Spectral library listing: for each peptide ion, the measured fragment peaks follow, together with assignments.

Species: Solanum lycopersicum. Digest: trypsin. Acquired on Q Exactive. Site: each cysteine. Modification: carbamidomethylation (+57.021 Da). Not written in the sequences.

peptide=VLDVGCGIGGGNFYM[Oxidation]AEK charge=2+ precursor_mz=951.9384
- 120.0806   0.14 <immonium F>
- 122.0810   0.17
- 136.0752   0.12 <immonium Y>
- 147.1129   0.17 <y1>
- 185.1647   0.39 <a2>
- 187.1076   0.39
- 213.1600   0.21 <b2>
- 275.0805   0.17 <GCG internal>
- 328.1866   1.00 <b3>
- 347.1964   0.12 <y3>
- 360.7788   0.11
- 430.2263   0.11 <y4-CH4SO>
- 461.2743   0.17
- 492.2436   0.13
- 494.2264   0.12 <y4>
- 584.2478   0.11
- 701.3131   0.13
- 820.3692   0.14
- 1025.4722   0.63 <y10-CH4SO>
- 1032.4563   0.13 <y9>
- 1046.5248   0.49
- 1089.4640   0.83 <y10>
- 1195.5602   0.33
- 1259.5553   0.21 <y12>
- 1261.5551   0.14
- 1412.6306   0.36 <y14-CH4SO>
- 1476.6219   0.42 <y14>
Match probability: 99%

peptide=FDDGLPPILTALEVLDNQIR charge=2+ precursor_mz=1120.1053
- 120.0810   0.10 <immonium F>
- 126.0544   0.01
- 175.1189   0.05 <y1>
- 183.1491   0.02 <LP-CO internal>
- 195.1131   0.02 <PP internal>
- 211.1441   0.03 <LP internal>
- 258.1448   0.02
- 263.1024   0.03 <b2>
- 280.2012   0.01
- 286.1399   0.03 <DGL internal>
- 288.0826   0.06 <DDG internal>
- 303.1716   0.01
- 308.1967   0.11 <LPP internal>
- 324.2284   0.02 <PIL internal>
- 331.1649   0.03
- 355.1603   0.01
- 360.1548   0.02
- 373.1714   0.03
- 378.1302   0.03 <b3>
- 390.1280   0.01
- 393.2847   0.02
- 401.1659   0.04 <DDGL internal>
- 417.1387   0.01 <b4-H2O>
- 421.2810   0.09 <LPPI internal>
- 435.1514   0.06 <b4>
- 446.1925   0.02
- 475.1769   0.01
- 502.2284   0.02
- 503.2150   0.02
- 504.3179   0.02
- 520.2405   0.11 <a5>
- 522.3282   0.04 <PPILT internal>
- 530.3042   0.16 <y4>
- 548.2347   0.03 <b5>
- 575.3574   0.02
- 593.3663   0.03 <PPILTA internal>
- 617.2939   0.03
- 645.3347   0.06 <y5>
- 706.4493   0.03
- 758.4156   0.07 <y6>
- 797.9623   0.02 <y14²⁺>
- 824.4728   0.01
- 827.4357   0.01 <a8>
- 835.4910   0.03
- 837.4879   0.05 <y15-H2O²⁺>
- 837.9808   0.06 <y15-NH3²⁺>
- 838.9730   0.01
- 846.4884   1.00 <y15²⁺>
- 855.4257   0.02 <b8>
- 857.4837   0.08 <y7>
- 934.5591   0.02
- 940.5120   0.01 <a9>
- 968.5099   0.02 <b9>
- 986.5262   0.10 <y8>
- 1047.6542   0.01
- 1099.6104   0.11 <y9>
- 1162.6742   0.03
- 1170.6477   0.11 <y10>
- 1271.6957   0.19 <y11>
- 1384.7799   0.15 <y12>
- 1497.8615   0.03 <y13>
- 1594.9200   0.14 <y14>
- 1674.9484   0.02 <y15-NH3>
- 1691.9707   0.41 <y15>
Match probability: 99%

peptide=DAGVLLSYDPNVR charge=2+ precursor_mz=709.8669
- 120.0808   0.01
- 129.1024   0.09 <GV-CO internal>
- 157.0970   0.02 <GV internal>
- 159.0763   0.05 <a2>
- 175.1190   0.07 <y1>
- 183.1131   0.01 <LS-H2O internal>
- 185.1646   0.01 <VL-CO internal>
- 187.0712   0.15 <b2>
- 199.0711   0.02
- 199.1806   0.04 <LL-CO internal>
- 201.1232   0.01 <LS internal>
- 212.1035   0.02 <PN internal>
- 213.1600   0.02 <VL internal>
- 226.0818   0.01 <b3-H2O>
- 227.1754   0.03 <LL internal>
- 228.1342   0.05 <AGV internal>
- 244.0927   0.53 <b3>
- 256.1290   0.01
- 270.1813   0.03 <GVL internal>
- 296.1967   0.01
- 297.1554   0.02
- 311.1707   0.02 <PNV internal>
- 312.1537   0.03
- 313.2230   0.01
- 315.1660   0.21 <a4>
- 325.1511   0.01 <b4-H2O>
- 339.1659   0.01
- 341.2177   0.03 <AGVL internal>
- 342.1997   0.01
- 343.1611   0.29 <b4>
- 357.1767   0.04
- 371.2026   0.01 <y3-NH3>
- 383.2254   0.01
- 411.2232   0.03
- 428.2508   0.04 <a5>
- 438.2333   0.01 <b5-H2O>
- 456.2450   0.09 <b5>
- 468.2565   0.06 <y4-NH3>
- 470.2589   0.01
- 485.2829   1.00 <y4>
- 524.3098   0.01
- 541.3378   0.01 <a6>
- 569.3304   0.01 <b6>
- 583.2841   0.01 <y5-NH3>
- 600.3090   0.05 <y5>
- 683.4208   0.01
- 763.3727   0.11 <y6>
- 850.4047   0.46 <y7>
- 945.4769   0.02 <y8-H2O>
- 963.4889   0.39 <y8>
- 1058.5663   0.01 <y9-H2O>
- 1059.5542   0.01 <y9-NH3>
- 1076.5726   0.39 <y9>
- 1193.5768   0.01
Match probability: 99%

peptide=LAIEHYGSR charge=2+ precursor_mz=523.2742
- 110.0715   0.38 <immonium H>
- 112.0871   0.03 <immonium R-NH3>
- 120.0805   0.05
- 129.1024   0.22
- 130.0862   0.05
- 136.0759   0.26 <immonium Y>
- 136.0847   0.03
- 147.1126   0.15
- 157.1335   0.52 <a2>
- 158.0927   0.06 <y1-NH3>
- 171.0759   0.04
- 175.1190   0.36 <y1>
- 183.1138   0.04
- 185.1285   0.60 <b2>
- 185.1643   0.24
- 199.1804   0.50
- 201.1230   0.05
- 213.1604   0.05
- 215.1390   0.11 <IE-CO internal>
- 227.1752   0.24
- 232.1399   0.07
- 243.1336   0.13 <IE internal>
- 245.1258   0.03 <y2-NH3>
- 249.0981   0.06 <EH-H2O internal>
- 258.1449   0.06
- 262.1503   0.03 <y2>
- 267.1086   0.14 <EH internal>
- 298.2129   0.06 <b3>
- 301.0577   0.04
- 310.1511   0.45 <y5²⁺>
- 314.1703   0.04 <AIE internal>
- 319.1724   0.31 <y3>
- 365.6672   0.20 <y6-H2O²⁺>
- 374.6732   0.11 <y6²⁺>
- 380.1942   0.04 <IEH internal>
- 390.1986   0.05
- 431.2131   0.27 <y7²⁺>
- 431.7203   0.04
- 446.2710   0.04
- 465.2106   0.04 <y4-NH3>
- 466.7324   0.26 <y8²⁺>
- 482.2352   0.66 <y4>
- 503.2586   0.04
- 514.7769   0.13
- 516.2905   0.04
- 536.3185   0.05
- 585.3779   0.05
- 590.2770   0.17
- 602.3599   0.11
- 603.3713   0.05
- 605.3031   0.06
- 619.2961   0.82 <y5>
- 701.3236   0.04
- 718.3871   0.13
- 719.3204   0.21
- 730.3259   0.15 <y6-H2O>
- 731.8497   0.04
- 748.3366   1.00 <y6>
- 818.3908   0.36
- 831.4505   0.16
- 832.4317   0.23
- 861.4210   0.53 <y7>
- 931.4841   0.06
- 932.4631   0.30 <y8>
Match probability: 99%

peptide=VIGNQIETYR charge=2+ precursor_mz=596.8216
- 110.0714   0.09
- 120.0808   0.10
- 129.1024   0.15
- 130.0682   0.04
- 136.0755   0.09 <immonium Y>
- 147.1121   0.04
- 153.1801   0.02
- 158.0925   0.03 <y1-NH3>
- 159.0765   0.02
- 172.0706   0.02 <GN internal>
- 173.1289   0.04
- 175.0899   0.10
- 175.1185   0.15 <y1>
- 183.1492   0.02
- 185.1649   0.74 <a2>
- 197.1290   0.03
- 201.0855   0.03
- 201.1237   0.11
- 203.0851   0.09
- 204.1347   0.09
- 213.1600   0.24 <b2>
- 225.0989   0.11
- 225.8712   0.03
- 231.0969   0.02 <ET internal>
- 241.0806   0.03
- 259.0937   0.03
- 286.1512   0.02
- 300.1293   0.04 <GNQ internal>
- 301.0635   0.02
- 319.1607   0.08
- 332.1253   0.02
- 338.1817   0.03 <y2>
- 374.2155   0.04
- 413.2119   0.02 <IGNQ internal>
- 439.2310   0.08 <y3>
- 444.2544   0.03
- 463.2070   0.03
- 489.2663   0.09
- 503.2585   0.03
- 550.7827   0.03
- 568.2706   0.16 <y4>
- 602.3500   0.02
- 607.3195   0.07
- 650.3298   0.04
- 677.2982   0.03
- 681.3561   0.16 <y5>
- 721.3627   0.13
- 792.3906   0.03 <y6-NH3>
- 809.4145   0.09 <y6>
- 850.4042   0.11
- 879.3604   0.16
- 923.4550   0.09 <y7>
- 924.4732   0.03
- 963.4511   0.09 <y8-NH3>
- 979.4551   0.23
- 980.4750   1.00 <y8>
- 989.4941   0.04
- 992.4491   0.03
- 996.5215   0.03
- 1060.5153   0.04
- 1078.5101   0.03
- 1079.4917   0.04
- 1080.4805   0.03
- 1094.5656   0.03
Match probability: 99%